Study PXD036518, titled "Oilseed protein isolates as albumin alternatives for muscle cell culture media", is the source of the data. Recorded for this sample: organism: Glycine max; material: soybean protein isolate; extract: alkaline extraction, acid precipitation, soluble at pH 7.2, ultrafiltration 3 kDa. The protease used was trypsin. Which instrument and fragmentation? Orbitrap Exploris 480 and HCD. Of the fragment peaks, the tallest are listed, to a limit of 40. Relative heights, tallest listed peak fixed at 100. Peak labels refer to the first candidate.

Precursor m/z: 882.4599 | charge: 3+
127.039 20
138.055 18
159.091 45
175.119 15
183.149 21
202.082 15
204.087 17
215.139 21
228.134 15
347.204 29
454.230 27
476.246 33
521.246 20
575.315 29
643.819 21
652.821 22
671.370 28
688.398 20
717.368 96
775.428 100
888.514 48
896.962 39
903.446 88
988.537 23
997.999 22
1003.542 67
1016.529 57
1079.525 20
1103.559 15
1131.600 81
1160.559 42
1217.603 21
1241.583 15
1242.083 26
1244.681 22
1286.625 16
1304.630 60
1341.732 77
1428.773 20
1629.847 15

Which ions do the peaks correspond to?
{"175.119": "y1 +R", "347.204": "y3 +AT", "476.246": "y4 +E", "575.315": "y5 +V", "688.398": "y6 +L", "775.428": "y7 +S", "888.514": "y8 +I", "1003.542": "y9 +D", "1131.600": "y10 +Q", "1244.681": "y11 +I", "1341.732": "y12 +P", "671.370": "y12(2+)", "1428.773": "y13 +S", "1629.847": "y15 +SN", "521.246": "b4", "717.368": "b6 +PV", "903.446": "b7 +W", "1016.529": "b8 +I", "1103.559": "b9 +S", "1217.603": "b10 +N", "1304.630": "b11 +S", "652.821": "b11(2+)", "1286.625": "b11-H2O", "643.819": "b11-H2O(2+)", "988.537": "a8", "202.082": "internal NS", "454.230": "internal PIQD", "159.091": "imm(W)"}

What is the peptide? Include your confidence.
{"RYNSPVWISNSPIQDISLVEATR": 0.99}